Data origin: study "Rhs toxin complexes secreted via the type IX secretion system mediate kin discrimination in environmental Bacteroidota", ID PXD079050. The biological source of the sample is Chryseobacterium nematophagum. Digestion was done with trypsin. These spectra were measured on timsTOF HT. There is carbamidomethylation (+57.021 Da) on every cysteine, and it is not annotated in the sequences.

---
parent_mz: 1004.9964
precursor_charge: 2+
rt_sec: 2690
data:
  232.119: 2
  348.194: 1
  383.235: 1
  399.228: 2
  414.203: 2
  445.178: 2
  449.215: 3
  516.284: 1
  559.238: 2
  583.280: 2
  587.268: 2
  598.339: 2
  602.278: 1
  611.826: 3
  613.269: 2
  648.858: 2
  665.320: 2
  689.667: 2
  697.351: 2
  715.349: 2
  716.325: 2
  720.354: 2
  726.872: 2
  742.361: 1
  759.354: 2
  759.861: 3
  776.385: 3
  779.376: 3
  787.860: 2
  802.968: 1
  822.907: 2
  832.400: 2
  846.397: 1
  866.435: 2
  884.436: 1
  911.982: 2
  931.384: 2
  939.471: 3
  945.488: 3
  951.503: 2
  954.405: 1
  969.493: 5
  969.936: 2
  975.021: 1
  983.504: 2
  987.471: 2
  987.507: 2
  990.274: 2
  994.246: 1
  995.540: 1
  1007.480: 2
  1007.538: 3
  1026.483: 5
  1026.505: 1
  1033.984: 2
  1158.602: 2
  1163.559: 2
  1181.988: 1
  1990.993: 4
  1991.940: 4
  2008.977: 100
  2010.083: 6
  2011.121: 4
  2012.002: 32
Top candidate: VFTNAEALHSYWNTLDK
Probability correct: 0.90
Modified residues: none
Monoisotopic mass: 2007.9690 Da
Cleavages seen: 5 of 16
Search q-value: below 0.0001
Protein's organism: Chryseobacterium nematophagum
Order taken from the database: V1-T3, N4-L8, W12-K17
Fragment matches: 776.385: y6, 939.471: y7, 1026.483: y8, 1163.559: y9, 348.194: b3, 983.504: b9, 759.354: y6-NH3, 665.320: y11-H2O^2, 822.907: y14-NH3^2, 715.349: b7-H2O, 716.325: b7-NH3